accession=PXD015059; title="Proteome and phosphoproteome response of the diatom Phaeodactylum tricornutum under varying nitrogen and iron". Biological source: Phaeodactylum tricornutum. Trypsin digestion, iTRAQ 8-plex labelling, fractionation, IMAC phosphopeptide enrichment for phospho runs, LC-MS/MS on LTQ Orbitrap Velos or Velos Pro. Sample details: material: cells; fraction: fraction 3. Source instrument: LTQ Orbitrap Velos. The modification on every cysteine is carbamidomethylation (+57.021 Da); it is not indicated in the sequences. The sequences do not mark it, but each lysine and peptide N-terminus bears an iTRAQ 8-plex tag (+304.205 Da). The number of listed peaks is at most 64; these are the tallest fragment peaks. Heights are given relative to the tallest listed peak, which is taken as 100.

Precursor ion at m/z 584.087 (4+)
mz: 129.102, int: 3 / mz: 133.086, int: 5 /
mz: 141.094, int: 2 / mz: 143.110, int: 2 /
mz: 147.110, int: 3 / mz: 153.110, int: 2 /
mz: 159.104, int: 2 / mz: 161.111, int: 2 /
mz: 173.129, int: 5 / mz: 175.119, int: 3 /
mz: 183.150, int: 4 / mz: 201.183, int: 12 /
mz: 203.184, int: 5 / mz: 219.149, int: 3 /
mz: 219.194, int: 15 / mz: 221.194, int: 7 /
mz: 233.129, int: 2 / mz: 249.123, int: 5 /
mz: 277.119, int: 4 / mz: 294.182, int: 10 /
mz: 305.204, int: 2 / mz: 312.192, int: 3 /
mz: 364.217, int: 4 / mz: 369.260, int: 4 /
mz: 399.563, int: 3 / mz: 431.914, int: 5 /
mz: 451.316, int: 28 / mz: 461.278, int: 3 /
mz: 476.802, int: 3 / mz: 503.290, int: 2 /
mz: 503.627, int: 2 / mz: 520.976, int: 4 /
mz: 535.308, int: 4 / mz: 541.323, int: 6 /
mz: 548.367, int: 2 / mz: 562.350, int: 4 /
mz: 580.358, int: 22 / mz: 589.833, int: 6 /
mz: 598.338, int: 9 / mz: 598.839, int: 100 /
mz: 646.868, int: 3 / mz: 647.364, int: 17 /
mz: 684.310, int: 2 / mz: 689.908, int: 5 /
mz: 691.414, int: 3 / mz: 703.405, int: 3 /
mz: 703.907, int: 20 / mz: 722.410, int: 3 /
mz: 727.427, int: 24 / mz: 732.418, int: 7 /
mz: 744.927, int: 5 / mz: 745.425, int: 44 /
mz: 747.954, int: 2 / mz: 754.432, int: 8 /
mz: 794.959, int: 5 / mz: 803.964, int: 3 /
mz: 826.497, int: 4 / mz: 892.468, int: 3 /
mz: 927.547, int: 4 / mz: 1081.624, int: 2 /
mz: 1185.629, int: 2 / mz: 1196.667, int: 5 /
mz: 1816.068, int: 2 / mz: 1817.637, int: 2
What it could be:
  KTNEDPLTVFEK: 99%
Mods: only the fixed ones | Chemical formula: C84[13C]21H173N24[15N]3O31 | Backbone bonds with an ion: 10 of 11 | Neutral mass: 2332.319 Da | Stretches of unproven order: T2-N3
Explained peaks:
  598.84 b5++
  745.43 b8-H2O++
  451.32 y1+
  727.43 y3+
  580.36 y2+
  703.91 b7++
  647.36 b6++
  294.18 int(PLT-H2O)
  754.43 b8++
  541.32 b4++
  589.83 b5-H2O++
  249.12 int(FE-CO)
  1196.67 b5+
  794.96 b9-H2O++
  927.55 y5+
  369.26 b1++
  826.50 y4+
  277.12 int(FE)
  562.35 y2-H2O+
  364.22 y3++
  803.96 b9++
  476.80 b3++
  461.28 int(LTVF)
  312.19 int(PLT)